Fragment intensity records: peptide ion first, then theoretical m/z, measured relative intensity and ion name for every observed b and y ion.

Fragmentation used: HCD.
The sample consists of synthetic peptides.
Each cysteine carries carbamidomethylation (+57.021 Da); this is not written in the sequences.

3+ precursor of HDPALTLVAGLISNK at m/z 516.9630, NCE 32
Masse 147.113 Int. 5 [y1],
Masse 253.093 Int. 20 [b2],
Masse 261.156 Int. 14 [y2],
Masse 318.161 Int. 11 [b6^2],
Masse 348.188 Int. 41 [y3],
Masse 374.703 Int. 12 [b7^2],
Masse 401.245 Int. 3 [y8^2],
Masse 421.183 Int. 16 [b4],
Masse 424.237 Int. 13 [b8^2],
Masse 459.756 Int. 4 [b9^2],
Masse 461.272 Int. 26 [y4],
Masse 488.267 Int. 3 [b10^2],
Masse 534.267 Int. 22 [b5],
Masse 574.356 Int. 11 [y5],
Masse 631.377 Int. 88 [y6],
Masse 635.315 Int. 52 [b6],
Masse 702.414 Int. 100 [y7],
Masse 748.399 Int. 73 [b7],
Masse 801.483 Int. 35 [y8],
Masse 847.467 Int. 9 [b8],
Masse 914.567 Int. 6 [y9],
Masse 975.526 Int. 8 [b10],
Masse 1015.615 Int. 1 [y10]

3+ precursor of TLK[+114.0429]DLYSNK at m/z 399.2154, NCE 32
Masse 147.113 Int. 28 [y1],
Masse 215.139 Int. 24 [b2],
Masse 229.142 Int. 2 [b3^2],
Masse 256.129 Int. 5 [y4^2],
Masse 261.156 Int. 45 [y2],
Masse 286.656 Int. 2 [b4^2],
Masse 348.188 Int. 100 [y3],
Masse 457.277 Int. 7 [b3],
Masse 491.254 Int. 4 [y7^2],
Masse 511.251 Int. 81 [y4],
Masse 547.796 Int. 1 [y8^2],
Masse 572.304 Int. 7 [b4],
Masse 624.335 Int. 22 [y5],
Masse 685.388 Int. 5 [b5],
Masse 739.362 Int. 33 [y6],
Masse 981.500 Int. 1 [y7]

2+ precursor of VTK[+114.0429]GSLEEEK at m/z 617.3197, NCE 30
Masse 147.113 Int. 11 [y1],
Masse 201.123 Int. 19 [b2],
Masse 276.155 Int. 16 [y2],
Masse 405.198 Int. 9 [y3],
Masse 443.261 Int. 14 [b3],
Masse 479.746 Int. 1 [b8^2],
Masse 500.283 Int. 3 [b4],
Masse 517.262 Int. 72 [y8^2],
Masse 534.241 Int. 9 [y4],
Masse 544.267 Int. 2 [b9^2],
Masse 567.786 Int. 95 [y9^2],
Masse 587.315 Int. 2 [b5],
Masse 647.325 Int. 8 [y5],
Masse 700.399 Int. 2 [b6],
Masse 734.357 Int. 13 [y6],
Masse 791.378 Int. 100 [y7],
Masse 829.441 Int. 3 [b7],
Masse 958.484 Int. 4 [b8],
Masse 1033.516 Int. 38 [y8],
Masse 1087.527 Int. 2 [b9],
Masse 1134.564 Int. 10 [y9]

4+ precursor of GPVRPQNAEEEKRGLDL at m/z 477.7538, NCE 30
Masse 132.102 Int. 10 [y1],
Masse 155.081 Int. 15 [b2],
Masse 205.629 Int. 3 [b4^2],
Masse 247.129 Int. 4 [y2],
Masse 254.150 Int. 2 [b3],
Masse 318.185 Int. 3 [b6^2],
Masse 351.219 Int. 5 [y6^2],
Masse 375.206 Int. 2 [b7^2],
Masse 410.251 Int. 4 [b4],
Masse 410.725 Int. 3 [b8^2],
Masse 415.740 Int. 6 [y7^2],
Masse 480.261 Int. 4 [y8^2],
Masse 500.255 Int. 2 [y13^3],
Masse 544.783 Int. 4 [y9^2],
Masse 552.288 Int. 24 [y14^3],
Masse 573.336 Int. 2 [y5],
Masse 580.301 Int. 16 [y10^2],
Masse 585.311 Int. 100 [y15^3],
Masse 592.971 Int. 3 [b16^3],
Masse 617.662 Int. 9 [y16^3],
Masse 635.362 Int. 2 [b6],
Masse 637.323 Int. 5 [y11^2],
Masse 749.405 Int. 1 [b7],
Masse 749.878 Int. 5 [y13^2],
Masse 830.473 Int. 2 [y7],
Masse 959.516 Int. 3 [y8]